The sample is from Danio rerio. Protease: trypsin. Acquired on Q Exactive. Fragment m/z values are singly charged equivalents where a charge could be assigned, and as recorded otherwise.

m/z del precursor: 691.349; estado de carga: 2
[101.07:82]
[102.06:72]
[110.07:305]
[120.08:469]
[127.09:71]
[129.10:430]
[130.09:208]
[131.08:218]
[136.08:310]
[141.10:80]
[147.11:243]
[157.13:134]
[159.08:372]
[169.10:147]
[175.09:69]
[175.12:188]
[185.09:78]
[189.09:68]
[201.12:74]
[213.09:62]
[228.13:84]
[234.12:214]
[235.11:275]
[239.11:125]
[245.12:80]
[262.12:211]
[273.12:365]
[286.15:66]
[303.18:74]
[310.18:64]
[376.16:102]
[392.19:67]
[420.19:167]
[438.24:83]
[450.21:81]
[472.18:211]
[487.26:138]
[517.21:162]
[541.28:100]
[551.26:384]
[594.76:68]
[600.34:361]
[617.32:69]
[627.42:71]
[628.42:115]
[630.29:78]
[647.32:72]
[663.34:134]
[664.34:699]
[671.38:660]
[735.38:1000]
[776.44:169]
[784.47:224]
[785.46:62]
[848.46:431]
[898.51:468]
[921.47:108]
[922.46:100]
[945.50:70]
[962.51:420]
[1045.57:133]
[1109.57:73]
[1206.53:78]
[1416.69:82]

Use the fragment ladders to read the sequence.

The precursor m/z of 691.349 at charge 2+ translates to a neutral mass of 1380.683 Da.

y series | from C-terminus | start H2O + H+ (19.018):
y1 175.12: +156.10 = R
y2 303.18: +128.06 = Q
y3 450.21: +147.03 = M(+15.99)
y4 551.26: +101.05 = T
y5 664.34: +113.08 = L/I
y6 735.38: +71.04 = A
y7 848.46: +113.08 = L/I
y8 962.51: +114.05 = N
y9 1109.57: +147.06 = F
Taking the last y ion from MH+ leaves 272.12 = an unassigned stretch

b ladder (N-terminus first), start = proton (1.007):
b2 159.08: +158.07 = a gap that may be A + S, or G + T (this step gives no order)
b3 273.12: +114.04 = N
b4 420.19: +147.07 = F
b6 647.32: +227.13 = a gap that may be A + R, or L/I + N, or Q + V (this step gives no order)

Reading, N- to C-terminus: {158.07}NFNLALTM(+15.99)QR (unresolved stretches are given as masses). Leu and Ile weigh the same, so both are written L.

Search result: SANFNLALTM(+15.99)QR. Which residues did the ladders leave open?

The gap of 158.07 is SA, calculated 158.069.
Whole peptide: calculated 1380.682 Da, measured 1380.683.

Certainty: almost certain
Ions assigned: y1 +R (175.12) | y2 +Q (303.18) | y3 +M(+15.99) (450.21) | y4 +T (551.26) | y5 +L (664.34) | y6 +A (735.38) | y7 +L (848.46) | y8 +N (962.51) | y9 +F (1109.57) | b2 +SA (159.08) | b3 +N (273.12) | b4 +F (420.19) | b6 +NL (647.32) | y2-NH3 (286.15) | y4-CH4SO (487.26) | y5-CH4SO (600.34) | y6-CH4SO (671.38) | y7-CH4SO (784.47) | y8-CH4SO (898.51) | y9-CH4SO (1045.57) | b5-NH3 (517.21) | b6-NH3 (630.29) | a2 (131.08) | a3 (245.12) | a4 (392.19) | int NL (228.13) | int NF-CO (234.12) | int NF (262.12) | int NFN (376.16) | immonium Q (101.07) | immonium F (120.08)